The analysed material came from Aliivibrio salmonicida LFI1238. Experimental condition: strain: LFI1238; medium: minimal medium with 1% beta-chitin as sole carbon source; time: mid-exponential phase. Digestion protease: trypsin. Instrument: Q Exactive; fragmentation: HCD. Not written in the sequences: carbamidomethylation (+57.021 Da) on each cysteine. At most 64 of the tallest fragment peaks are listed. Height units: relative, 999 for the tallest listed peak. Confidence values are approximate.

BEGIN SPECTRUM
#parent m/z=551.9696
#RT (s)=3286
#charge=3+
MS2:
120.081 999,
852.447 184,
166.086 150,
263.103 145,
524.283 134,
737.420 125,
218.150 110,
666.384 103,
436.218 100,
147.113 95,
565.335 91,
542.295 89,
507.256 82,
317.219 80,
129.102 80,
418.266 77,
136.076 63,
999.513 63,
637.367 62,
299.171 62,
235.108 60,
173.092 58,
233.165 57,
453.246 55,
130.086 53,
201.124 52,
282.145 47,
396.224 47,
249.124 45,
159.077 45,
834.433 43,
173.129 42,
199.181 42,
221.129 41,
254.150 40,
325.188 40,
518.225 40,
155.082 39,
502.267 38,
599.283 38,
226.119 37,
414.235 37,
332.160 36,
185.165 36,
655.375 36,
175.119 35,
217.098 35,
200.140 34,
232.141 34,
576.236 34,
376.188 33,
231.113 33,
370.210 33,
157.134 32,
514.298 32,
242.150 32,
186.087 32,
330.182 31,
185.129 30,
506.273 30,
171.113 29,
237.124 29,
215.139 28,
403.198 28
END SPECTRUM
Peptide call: QGIATALFDATFTVAK
Match probability: 99%
Calculated monoisotopic mass: 1652.8774 Da
Precursor mass error: +5.8 ppm
Cleavages seen: 13 of 15
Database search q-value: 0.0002
Protein's organism: Aliivibrio salmonicida
Measured neutral mass: 1652.887 Da
Ions assigned:
- imm F, 120.081
- y8, 852.447
- internal-FD, 263.103
- b6-H2O, 524.283
- y7, 737.420
- y2, 218.150
- y6, 666.384
- y1, 147.113
- y5, 565.335
- b6, 542.295
- y3, 317.219
- y1-H2O, 129.102
- y4, 418.266
- y9, 999.513
- b7-H2O, 637.367
- b3, 299.171
- internal-FD-CO, 235.108
- internal-AT, 173.092
- b5-H2O, 453.246
- y1-NH3, 130.086
- y2-NH3, 201.124
- b3-NH3, 282.145
- internal-TF, 249.124
- y8-H2O, 834.433
- internal-TF-CO, 221.129
- internal-AT-H2O, 155.082
- b7, 655.375
- y2-H2O, 200.140
- internal-LFD, 376.188
- internal-TF-H2O, 231.113
- b4, 370.210
- internal-IA-CO, 157.134
- a6, 514.298
- internal-GIA, 242.150
- b2, 186.087
- internal-IA, 185.129
- internal-GI, 171.113